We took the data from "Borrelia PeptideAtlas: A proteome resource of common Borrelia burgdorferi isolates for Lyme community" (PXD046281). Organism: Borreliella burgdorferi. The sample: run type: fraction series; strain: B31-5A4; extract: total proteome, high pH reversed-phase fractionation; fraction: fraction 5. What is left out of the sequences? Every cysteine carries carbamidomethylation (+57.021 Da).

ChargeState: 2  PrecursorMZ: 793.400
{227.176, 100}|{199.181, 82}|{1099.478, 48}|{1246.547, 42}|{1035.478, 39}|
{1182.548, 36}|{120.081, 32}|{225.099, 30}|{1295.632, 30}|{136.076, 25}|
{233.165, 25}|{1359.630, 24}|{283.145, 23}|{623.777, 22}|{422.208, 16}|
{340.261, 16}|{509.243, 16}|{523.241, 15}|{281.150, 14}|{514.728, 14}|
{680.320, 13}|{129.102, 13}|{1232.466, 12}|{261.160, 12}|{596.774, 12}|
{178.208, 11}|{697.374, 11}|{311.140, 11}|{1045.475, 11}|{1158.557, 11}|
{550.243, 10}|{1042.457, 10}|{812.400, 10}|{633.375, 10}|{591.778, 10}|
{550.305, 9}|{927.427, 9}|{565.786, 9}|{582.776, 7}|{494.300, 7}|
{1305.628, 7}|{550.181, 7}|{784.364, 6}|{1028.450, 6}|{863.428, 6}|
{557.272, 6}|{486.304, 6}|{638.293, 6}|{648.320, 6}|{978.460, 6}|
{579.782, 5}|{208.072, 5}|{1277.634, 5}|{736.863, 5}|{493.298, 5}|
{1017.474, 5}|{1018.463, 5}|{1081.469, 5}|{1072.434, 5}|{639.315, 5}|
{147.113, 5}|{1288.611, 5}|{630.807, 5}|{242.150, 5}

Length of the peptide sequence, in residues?
13 residues long.

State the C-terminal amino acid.
K (lysine).

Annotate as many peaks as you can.
y1 +K (147.113) | y3 +M[Oxidation]Q (422.208) | y4 +K (550.305) | y5 +F (697.374) | y6 +D (812.400) | y7 +D (927.427) | y8 +D (1042.457) | y9 +G (1099.478) | y9++ (550.243) | y10 +F (1246.547) | y10++ (623.777) | y11 +L (1359.630) | y11++ (680.320) | y12++ +I (736.863) | b2 +II (227.176) | b3 +L (340.261) | y1-H2O (129.102) | y4-CH4SO (486.304) | y5-CH4SO (633.375) | y7-CH4SO (863.428) | y8-CH4SO (978.460) | y9-CH4SO (1035.478) | y9-H2O (1081.469) | y10-CH4SO (1182.548) | y10-CH4SO++ (591.778) | y11-CH4SO (1295.632) | y11-CH4SO++ (648.320) | a2 (199.181) | LF-CO internal (233.165) | LF internal (261.160) | imm(F) (120.081)

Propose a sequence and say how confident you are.
IILFGDDDFKM[Oxidation]QK (almost certain)

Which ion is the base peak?
The peak at m/z 227.176 belongs to b2, i.e. the first 2 residues (II), charge 1+.

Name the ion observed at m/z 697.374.
The identity of the m/z 697.374 peak is y5: the last 5 residues (FKMQK), charge 1+.

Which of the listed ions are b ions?
b2 and b3.

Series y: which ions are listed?
y1, y3, y4, y5, y6, y7, y8, y9, y10, y11 and y12.